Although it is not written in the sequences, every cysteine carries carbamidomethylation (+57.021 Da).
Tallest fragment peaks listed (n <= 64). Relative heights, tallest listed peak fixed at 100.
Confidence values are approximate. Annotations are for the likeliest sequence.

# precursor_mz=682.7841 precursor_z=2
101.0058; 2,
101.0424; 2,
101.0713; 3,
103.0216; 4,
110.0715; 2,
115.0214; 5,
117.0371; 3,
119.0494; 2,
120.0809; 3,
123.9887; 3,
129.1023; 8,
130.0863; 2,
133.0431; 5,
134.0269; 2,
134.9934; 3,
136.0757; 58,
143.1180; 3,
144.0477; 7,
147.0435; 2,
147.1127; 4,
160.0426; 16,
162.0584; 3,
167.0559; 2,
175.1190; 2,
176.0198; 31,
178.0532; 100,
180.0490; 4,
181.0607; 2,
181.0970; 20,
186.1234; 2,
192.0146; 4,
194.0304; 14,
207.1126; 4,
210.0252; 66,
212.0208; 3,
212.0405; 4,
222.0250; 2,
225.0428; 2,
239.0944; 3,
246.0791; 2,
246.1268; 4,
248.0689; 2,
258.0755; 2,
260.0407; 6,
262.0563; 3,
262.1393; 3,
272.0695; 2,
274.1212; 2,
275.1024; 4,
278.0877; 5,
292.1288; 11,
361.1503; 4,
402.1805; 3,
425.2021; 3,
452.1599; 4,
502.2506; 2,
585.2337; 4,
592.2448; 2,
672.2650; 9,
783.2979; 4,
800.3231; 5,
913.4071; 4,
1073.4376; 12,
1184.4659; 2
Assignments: 147.1127 (y1 +K), 262.1393 (y2 +D), 425.2021 (y3 +Y), 585.2337 (y4 +C), 672.2650 (y5 +S), 800.3231 (y6 +Q), 913.4071 (y7 +I), 1073.4376 (y8 +C), 292.1288 (b2 +YQ), 452.1599 (b3 +C), 129.1023 (y1-H2O), 130.0863 (y1-NH3), 783.2979 (y6-NH3), 1184.4659 (y9-NH3), 592.2448 (y9-H2O++), 274.1212 (b2-H2O), 275.1024 (b2-NH3), 402.1805 (QCI internal), 101.0713 (immonium Q), 133.0431 (immonium C(cam)), 136.0757 (immonium Y)
Likeliest peptide: YQCIQSCYDK, confident
Matched intensity: 30% | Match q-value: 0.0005 | Measured neutral mass: 1363.554 Da

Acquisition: The sample material stems from Macrostomum lignano. The sample: strain: DV1; material: adhesive footprints. Protease: trypsin. Acquisition details: instrument Q Exactive, fragmentation HCD.